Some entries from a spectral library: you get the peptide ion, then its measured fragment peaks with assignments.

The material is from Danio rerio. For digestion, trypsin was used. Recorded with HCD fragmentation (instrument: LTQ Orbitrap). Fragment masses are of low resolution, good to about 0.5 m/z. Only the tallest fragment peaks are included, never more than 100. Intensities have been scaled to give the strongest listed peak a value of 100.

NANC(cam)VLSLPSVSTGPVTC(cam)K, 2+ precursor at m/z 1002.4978
138.03 2
143.03 2
159.21 4
170.08 3
186.40 12 b2
188.12 3
246.19 4
254.17 3
255.06 3
275.04 7
277.33 3
279.03 5
300.20 4 b3
317.11 5
346.08 4
357.71 6
369.20 14
373.94 4
428.43 6
438.22 7
442.21 6 b4-18
451.17 11
460.18 12 b4
468.27 13
513.56 6
531.32 4 a5
542.12 7 b5-17
551.15 9
555.32 9
564.26 4
634.15 7
656.26 6
661.32 6 y6
667.00 8 y13^2
672.50 8 b6
676.18 5
725.34 9
730.72 9
732.84 9
740.31 9
762.32 11 y7
788.95 8
809.46 7
823.13 9
837.38 14
849.46 28 y8
860.82 5
869.56 7
929.75 9
948.61 8 y9
954.03 4
960.94 4
964.97 18
985.41 10
1018.49 5 y10-17
1041.46 5
1072.50 5
1090.91 6
1114.75 3
1132.53 100 y11
1133.60 55 y11 iso1
1134.53 4
1154.62 3
1184.23 5
1213.71 4
1228.61 2 y12-17
1245.67 20 y12
1246.64 5 y12 iso1
1255.61 2
1271.72 4
1311.59 5
1314.69 4 y13-18
1322.05 5
1332.80 23 y13
1333.71 13 y13 iso1
1337.69 3
1429.08 3
1433.65 3
1445.73 16 y14
1446.86 17 y14 iso1
1453.19 2
1461.63 3
1509.71 3
1535.41 1
1544.95 2 y15
1546.81 1
1558.43 3
1578.66 2
1619.61 2
1686.56 2
1706.00 3
1720.54 2
1733.82 1
1793.51 2
1890.59 1
Certainty: 99%